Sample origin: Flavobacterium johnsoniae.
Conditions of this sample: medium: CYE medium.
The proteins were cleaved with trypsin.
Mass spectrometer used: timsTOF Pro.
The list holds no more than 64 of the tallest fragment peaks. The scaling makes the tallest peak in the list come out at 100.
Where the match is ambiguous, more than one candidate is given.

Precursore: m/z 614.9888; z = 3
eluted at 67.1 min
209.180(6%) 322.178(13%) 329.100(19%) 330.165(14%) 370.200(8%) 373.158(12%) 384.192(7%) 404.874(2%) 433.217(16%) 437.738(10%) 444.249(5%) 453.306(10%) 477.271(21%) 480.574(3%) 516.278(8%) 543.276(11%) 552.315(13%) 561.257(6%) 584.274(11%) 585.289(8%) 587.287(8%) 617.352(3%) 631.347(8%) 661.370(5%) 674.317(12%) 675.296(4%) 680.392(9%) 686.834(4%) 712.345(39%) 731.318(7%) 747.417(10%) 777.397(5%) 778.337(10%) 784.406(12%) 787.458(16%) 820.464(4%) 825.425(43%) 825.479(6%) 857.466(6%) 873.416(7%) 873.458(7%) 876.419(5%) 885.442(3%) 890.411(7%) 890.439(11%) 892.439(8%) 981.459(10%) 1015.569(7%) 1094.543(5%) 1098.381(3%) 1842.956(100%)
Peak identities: 584.274 y4 | 712.345 y5 | 825.425 y6 | 477.271 y7^2 | 661.370 b5 | 890.439 b7 | 322.178 b5-H2O^2 | 873.416 b7-NH3 | 1842.956 p
Leading candidate: LRYDLNDKIQFDFR (fairly high, 90%)
Molecular formula: C84H127N23O24 | Calculated monoisotopic mass: 1841.9424 Da | Precursor mass error: +1.2 ppm | Source protein: Putative porin (SAMN05444388_11364, A0A1M5UA42) | Residues: 411-424 | Organism: Flavobacterium johnsoniae | Order taken from the database: L1-L5, N6-D7, F11-R14